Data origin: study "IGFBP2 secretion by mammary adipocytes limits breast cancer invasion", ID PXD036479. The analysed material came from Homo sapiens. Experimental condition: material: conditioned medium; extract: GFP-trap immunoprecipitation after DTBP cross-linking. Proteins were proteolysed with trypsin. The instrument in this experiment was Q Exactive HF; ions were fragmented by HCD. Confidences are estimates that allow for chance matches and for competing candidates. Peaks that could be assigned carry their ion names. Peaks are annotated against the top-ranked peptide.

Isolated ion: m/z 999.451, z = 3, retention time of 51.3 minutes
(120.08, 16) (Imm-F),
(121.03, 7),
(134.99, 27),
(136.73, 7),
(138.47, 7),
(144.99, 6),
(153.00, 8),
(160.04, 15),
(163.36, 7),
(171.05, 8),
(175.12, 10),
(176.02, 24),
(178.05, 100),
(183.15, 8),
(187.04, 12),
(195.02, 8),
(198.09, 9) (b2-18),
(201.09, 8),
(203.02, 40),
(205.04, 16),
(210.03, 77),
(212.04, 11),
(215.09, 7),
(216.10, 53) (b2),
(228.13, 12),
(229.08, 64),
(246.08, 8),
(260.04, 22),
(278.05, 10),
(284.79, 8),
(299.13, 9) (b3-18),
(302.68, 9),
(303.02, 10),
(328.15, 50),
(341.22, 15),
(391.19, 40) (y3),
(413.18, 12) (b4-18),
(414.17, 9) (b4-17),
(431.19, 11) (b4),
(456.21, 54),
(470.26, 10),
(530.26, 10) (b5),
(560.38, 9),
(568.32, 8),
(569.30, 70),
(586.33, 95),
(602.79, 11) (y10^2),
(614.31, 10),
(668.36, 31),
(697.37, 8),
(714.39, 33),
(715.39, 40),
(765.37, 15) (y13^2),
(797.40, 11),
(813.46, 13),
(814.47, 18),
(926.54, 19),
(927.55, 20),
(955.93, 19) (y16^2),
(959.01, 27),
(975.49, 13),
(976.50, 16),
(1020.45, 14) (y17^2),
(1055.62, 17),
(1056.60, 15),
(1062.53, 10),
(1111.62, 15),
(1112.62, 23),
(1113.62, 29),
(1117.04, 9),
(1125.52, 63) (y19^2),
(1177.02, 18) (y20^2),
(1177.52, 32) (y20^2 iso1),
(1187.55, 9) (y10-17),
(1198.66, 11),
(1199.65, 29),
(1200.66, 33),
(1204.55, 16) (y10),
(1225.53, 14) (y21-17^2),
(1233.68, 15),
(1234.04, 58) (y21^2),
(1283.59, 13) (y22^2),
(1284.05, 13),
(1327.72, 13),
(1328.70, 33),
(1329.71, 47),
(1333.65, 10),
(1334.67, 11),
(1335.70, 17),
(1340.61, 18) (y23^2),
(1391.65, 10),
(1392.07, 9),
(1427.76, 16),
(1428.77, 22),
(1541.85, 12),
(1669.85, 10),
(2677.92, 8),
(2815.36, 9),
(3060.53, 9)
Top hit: TNTNVNCPIECFMPLDVQADREDSRE 90%
Molecular formula: C122H194N36O46S3 | Theoretical neutral mass: 2995.3110 Da | Backbone bonds with an ion: 11 of 25 | Taxon: Homo sapiens